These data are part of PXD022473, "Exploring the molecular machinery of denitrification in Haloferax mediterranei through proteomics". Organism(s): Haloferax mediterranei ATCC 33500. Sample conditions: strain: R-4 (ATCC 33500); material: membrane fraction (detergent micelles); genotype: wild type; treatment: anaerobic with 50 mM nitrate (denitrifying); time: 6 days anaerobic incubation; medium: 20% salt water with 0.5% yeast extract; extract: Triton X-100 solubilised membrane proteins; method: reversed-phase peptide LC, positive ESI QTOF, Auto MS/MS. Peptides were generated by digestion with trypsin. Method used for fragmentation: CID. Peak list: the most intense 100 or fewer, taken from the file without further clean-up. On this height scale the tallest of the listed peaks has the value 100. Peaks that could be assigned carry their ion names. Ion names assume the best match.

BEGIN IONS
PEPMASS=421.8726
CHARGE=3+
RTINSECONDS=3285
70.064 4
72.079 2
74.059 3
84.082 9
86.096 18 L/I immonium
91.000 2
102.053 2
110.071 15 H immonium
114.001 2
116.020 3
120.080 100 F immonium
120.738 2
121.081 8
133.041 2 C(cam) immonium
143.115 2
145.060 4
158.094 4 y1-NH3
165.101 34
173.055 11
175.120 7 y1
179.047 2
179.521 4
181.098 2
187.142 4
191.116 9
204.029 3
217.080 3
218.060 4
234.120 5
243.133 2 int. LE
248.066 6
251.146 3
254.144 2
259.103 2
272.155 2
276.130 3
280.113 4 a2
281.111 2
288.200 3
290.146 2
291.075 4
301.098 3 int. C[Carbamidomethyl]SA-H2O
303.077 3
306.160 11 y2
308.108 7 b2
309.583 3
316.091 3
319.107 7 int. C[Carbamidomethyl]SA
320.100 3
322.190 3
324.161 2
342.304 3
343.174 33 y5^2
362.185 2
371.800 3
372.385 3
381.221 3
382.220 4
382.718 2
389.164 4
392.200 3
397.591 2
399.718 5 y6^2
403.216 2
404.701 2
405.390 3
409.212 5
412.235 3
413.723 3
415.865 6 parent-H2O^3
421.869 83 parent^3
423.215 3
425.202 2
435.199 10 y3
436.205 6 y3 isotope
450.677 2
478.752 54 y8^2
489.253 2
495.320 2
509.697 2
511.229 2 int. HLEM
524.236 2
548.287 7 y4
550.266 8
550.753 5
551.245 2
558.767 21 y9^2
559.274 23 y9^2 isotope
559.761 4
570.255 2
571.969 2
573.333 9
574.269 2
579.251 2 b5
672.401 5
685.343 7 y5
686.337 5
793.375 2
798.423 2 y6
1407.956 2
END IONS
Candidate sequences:
1) FC[Carbamidomethyl]SALHLEMR (confidence 0.99)
Modified residues: carbamidomethylation on C2
Formula: C54H86N16O15S2
Mass error: +4.7 ppm
Backbone bonds with an ion: 8 of 9
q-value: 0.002
Protein match: Nitrous-oxide reductase (nosZ, I3R9L6)
Position in protein: 652-661
Protein's organism: Haloferax mediterranei
Order taken from the database: S3-A4